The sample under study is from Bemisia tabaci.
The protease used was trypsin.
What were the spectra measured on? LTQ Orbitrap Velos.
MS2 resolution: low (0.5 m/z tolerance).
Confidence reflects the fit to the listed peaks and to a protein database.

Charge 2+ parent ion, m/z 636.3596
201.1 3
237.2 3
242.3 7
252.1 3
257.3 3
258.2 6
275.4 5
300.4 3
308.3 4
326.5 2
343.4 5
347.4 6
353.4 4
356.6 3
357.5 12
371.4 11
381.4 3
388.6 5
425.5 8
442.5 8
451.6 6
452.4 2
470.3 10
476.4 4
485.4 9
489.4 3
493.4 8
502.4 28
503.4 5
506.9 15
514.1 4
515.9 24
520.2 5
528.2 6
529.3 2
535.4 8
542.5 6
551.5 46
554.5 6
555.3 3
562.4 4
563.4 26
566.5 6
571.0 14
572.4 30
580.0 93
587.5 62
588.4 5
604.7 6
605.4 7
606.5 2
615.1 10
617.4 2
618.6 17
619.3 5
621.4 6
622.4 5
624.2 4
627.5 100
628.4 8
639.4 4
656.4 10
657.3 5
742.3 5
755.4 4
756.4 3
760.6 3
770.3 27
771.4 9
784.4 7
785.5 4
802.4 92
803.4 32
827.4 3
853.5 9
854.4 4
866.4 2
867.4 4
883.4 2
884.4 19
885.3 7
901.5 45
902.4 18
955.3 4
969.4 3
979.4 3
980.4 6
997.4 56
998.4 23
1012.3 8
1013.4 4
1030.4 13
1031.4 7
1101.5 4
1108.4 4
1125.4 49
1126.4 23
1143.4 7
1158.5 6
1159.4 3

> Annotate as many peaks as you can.
502.4 -> y4, 639.4 -> y5, 802.4 -> y6, 901.5 -> y7, 1030.4 -> y8, 515.9 -> y8^2+, 1101.5 -> y9, 551.5 -> y9^2+, 580.0 -> y10^2+, 470.3 -> b5, 770.3 -> b7, 884.4 -> b8, 997.4 -> b9, 1125.4 -> b10, 563.4 -> b10^2+, 258.2 -> y2-17, 506.9 -> y8-18^2+, 571.0 -> y10-18^2+, 615.1 -> b6-18, 866.4 -> b8-18, 867.4 -> b8-17, 979.4 -> b9-18, 980.4 -> b9-17, 627.5 -> p-18^2+, 503.4 -> y4 isotope, 771.4 -> b7 isotope, 803.4 -> y6 isotope, 885.3 -> b8 isotope, 902.4 -> y7 isotope, 998.4 -> b9 isotope, 1031.4 -> y8 isotope, 1126.4 -> b10 isotope

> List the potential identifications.
IGAEVYHNLKK
Posterior probability: 0.99

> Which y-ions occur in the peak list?
y4, y5, y6, y7, y8, y9 and y10.